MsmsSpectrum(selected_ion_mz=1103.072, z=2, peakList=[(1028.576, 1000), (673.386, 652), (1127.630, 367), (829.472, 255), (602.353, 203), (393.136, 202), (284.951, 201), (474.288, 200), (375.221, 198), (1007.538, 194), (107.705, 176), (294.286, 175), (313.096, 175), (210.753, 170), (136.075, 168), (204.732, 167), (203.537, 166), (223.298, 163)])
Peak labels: y3 = 375.221; y4 = 474.288; y6 = 602.353; y7 = 673.386; y9 = 829.472; y11 = 1028.576; y12 = 1127.630; immonium Y = 136.075
Rank 1: YLSENETLQVAQGVAGAVLDK
Assignment confidence: very likely
Next best: none close
Mods: none
Molecular formula: C96H157N25O34
Intensity explained: 63%
Backbone bonds with an ion: 7 of 20
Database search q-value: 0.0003
From protein: Inosine-5'-monophosphate dehydrogenase (P50098)
Protein positions: 424-444

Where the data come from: The biological material was derived from Trypanosoma brucei. Sample conditions: material: cells; time: bloodstream form. Enzymatic digestion was performed using trypsin. Spectrometer: Q Exactive. Peaks come from MaxQuant's processed lists, in which most multiply charged fragments are given as 1+.